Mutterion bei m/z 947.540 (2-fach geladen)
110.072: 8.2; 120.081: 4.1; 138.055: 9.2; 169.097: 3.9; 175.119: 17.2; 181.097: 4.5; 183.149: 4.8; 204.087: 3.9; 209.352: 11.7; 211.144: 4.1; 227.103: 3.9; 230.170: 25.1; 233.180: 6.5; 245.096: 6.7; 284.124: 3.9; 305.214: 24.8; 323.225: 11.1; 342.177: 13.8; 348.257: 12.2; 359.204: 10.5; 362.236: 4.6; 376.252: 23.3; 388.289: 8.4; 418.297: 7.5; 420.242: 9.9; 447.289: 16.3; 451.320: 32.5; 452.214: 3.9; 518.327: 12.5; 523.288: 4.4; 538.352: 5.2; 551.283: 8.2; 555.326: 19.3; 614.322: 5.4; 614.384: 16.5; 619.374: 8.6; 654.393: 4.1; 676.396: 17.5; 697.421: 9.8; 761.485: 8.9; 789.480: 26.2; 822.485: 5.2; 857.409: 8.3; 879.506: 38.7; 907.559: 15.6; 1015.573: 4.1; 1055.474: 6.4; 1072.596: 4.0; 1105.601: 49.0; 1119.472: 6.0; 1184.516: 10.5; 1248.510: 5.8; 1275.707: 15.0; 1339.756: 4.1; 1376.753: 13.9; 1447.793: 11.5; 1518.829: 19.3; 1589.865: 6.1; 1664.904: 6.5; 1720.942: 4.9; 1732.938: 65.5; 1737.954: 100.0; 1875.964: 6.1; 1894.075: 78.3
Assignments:
175.119  y(1) +R
359.204  y(3) +PS
555.326  y(5) +PV
654.393  y(6) +V
822.485  y(8) +PA
879.506  y(9) +G
1105.601  y(11) +PE
1275.707  y(13) +GL
1376.753  y(14) +T
1447.793  y(15) +A
1518.829  y(16) +A
376.252  b(1) +(tmtpro)-A
447.289  b(2) +A
518.327  b(3) +A
619.374  b(4) +T
676.396  b(5) +G
789.480  b(6) +L
1015.573  b(8) +PE
1072.596  b(9) +G
1339.756  b(12) +PAV
342.177  y(3)-NH3
348.257  a(1)
761.485  a(6)
1894.075  p
284.124  internal PEG
452.214  internal PEGPA
551.283  internal PEGPAV
305.214  cleaved tag
First choice: (tmtpro)-AAATGLPEGPAVPVPSR
Estimated confidence: firm, 99%
Close rivals: n/a
Molecular formula: C78[13C]7H141N21[15N]2O25
Matched intensity: 51%
Bonds covered: 12 of 16
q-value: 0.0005
Protein match: Zinc transporter ZIP11 (SLC39A11, Q8N1S5)
Protein's organism: Homo sapiens
Precursor neutral mass: 1893.065 Da
Order not fixed by the main ion series: P7-E8, P10-A11, P13-V14, P15-S16

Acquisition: Derived from Homo sapiens. The digest was prepared with trypsin. The instrument was Q Exactive HF-X. Multiply charged fragments may be listed at their singly charged m/z, since the data were charge-deconvoluted.